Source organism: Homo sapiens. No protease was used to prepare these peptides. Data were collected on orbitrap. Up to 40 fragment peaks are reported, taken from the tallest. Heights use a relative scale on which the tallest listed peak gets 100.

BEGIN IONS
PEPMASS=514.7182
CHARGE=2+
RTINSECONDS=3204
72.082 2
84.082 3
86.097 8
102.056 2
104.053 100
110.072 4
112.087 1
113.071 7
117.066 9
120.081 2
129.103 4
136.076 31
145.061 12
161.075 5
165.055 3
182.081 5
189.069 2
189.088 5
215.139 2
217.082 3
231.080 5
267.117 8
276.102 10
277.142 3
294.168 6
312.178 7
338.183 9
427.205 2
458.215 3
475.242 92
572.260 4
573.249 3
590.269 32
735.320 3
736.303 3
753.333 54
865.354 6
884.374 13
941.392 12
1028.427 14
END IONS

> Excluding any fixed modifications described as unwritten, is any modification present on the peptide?
No modifications to list.

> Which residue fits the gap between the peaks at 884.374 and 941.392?
A difference of 57.018 is observed; it matches glycine (G), residue mass 57.021.

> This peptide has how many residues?
The peptide is 8 residues long.

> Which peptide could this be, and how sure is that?
* SGMYDHRY	0.99

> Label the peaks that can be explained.
104.053 (Imm-M) | 475.242 (y3) | 753.333 (y5) | 590.269 (y4) | 136.076 (Imm-Y) | 1028.427 (precursor) | 884.374 (y6) | 941.392 (y7) | 145.061 (b2) | 276.102 (b3) | 338.183 (y2) | 117.066 (a2) | 294.168 (HR internal) | 182.081 (y1) | 161.075 (GM-CO internal) | 572.260 (y4-H2O) | 110.072 (Imm-H) | 458.215 (y3-NH3) | 735.320 (y5-H2O) | 736.303 (y5-NH3) | 189.069 (GM internal) | 112.087 (Imm-R-NH3)

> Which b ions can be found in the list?
b2 and b3.

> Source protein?
Heterogeneous nuclear ribonucleoprotein F (HNRNPF, P52597), residues 269 to 276.